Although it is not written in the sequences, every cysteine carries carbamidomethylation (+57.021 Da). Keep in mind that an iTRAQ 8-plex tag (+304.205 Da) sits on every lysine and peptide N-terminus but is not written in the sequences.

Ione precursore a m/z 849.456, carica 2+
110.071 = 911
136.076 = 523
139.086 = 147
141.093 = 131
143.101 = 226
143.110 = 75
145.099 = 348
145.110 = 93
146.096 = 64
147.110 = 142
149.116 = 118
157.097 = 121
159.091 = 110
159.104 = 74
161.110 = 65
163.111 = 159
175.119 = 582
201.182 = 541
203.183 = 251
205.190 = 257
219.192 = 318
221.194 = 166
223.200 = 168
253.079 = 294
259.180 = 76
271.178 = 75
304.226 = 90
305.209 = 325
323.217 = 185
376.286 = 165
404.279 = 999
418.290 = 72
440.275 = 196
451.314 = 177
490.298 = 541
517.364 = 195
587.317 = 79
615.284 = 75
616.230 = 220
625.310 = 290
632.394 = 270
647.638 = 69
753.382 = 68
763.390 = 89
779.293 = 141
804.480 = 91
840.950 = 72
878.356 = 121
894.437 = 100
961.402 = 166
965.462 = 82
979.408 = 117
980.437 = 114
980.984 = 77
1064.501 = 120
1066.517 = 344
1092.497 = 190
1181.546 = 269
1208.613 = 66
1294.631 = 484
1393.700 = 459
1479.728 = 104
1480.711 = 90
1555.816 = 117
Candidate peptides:
#1 VIDTAMSADTTIR | confident, 99%
Elemental formula: C64[13C]7H124N19[15N]O25S; Matched intensity: 33%; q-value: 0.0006; Residues the ladder does not order: S7-D9, T10-I12
Annotation:
y1	175.119
y2-NH3	271.178
a1	376.286
b1	404.279
y4	490.298
b2	517.364
y5-H2O	587.317
b3	632.394
y7	763.390
b5	804.480
parent-NH3^2	840.950
y8	894.437
y9	965.462
y10	1066.517
y11	1181.546
b9	1208.613
y12	1294.631

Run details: The sample analysed here came from Penaeus vannamei. Sample conditions: material: hepatopancreas; treatment: white spot syndrome virus infection; time: 12 h post infection. Cleaved with trypsin. Which instrument? Q Exactive HF.